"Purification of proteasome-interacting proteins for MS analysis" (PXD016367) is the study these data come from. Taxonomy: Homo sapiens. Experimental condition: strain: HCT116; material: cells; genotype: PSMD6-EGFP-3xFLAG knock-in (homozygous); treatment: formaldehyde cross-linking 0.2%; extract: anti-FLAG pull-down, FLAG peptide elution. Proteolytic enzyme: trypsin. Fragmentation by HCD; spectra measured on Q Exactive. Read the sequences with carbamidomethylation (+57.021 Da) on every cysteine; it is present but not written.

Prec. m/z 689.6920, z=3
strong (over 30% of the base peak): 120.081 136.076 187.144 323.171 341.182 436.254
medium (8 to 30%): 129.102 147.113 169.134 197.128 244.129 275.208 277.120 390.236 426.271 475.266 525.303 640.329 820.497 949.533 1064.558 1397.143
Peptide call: [Delta:H(2)C(2)]-LGGSLADSYLDEGFLLDKK
Match confidence: probable
PTMs: an acetaldehyde adduct on the N-terminus | Mass error: -1.5 ppm | Matched intensity: 86% | Backbone bonds with an ion: 10 of 18 | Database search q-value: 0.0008 | Source protein: T-complex protein 1 subunit beta (CCT2, P78371) | Neutral mass: 2066.054 Da | Stretches of unproven order: L1-G2, G3-S4, L5-A6, S8-L10, G13-L16
Labelled peaks: 120.081 F immonium, 129.102 y(1)-H2O, 136.076 Y immonium, 147.113 y(1), 169.134 a(2), 197.128 b(2), 244.129 DK internal, 275.208 y(2), 323.171 b(4)-H2O, 341.182 b(4), 390.236 y(3), 436.254 b(5)-H2O, 475.266 y(8) 2+, 525.303 b(6), 640.329 b(7), 820.497 y(7), 949.533 y(8), 1064.558 y(9)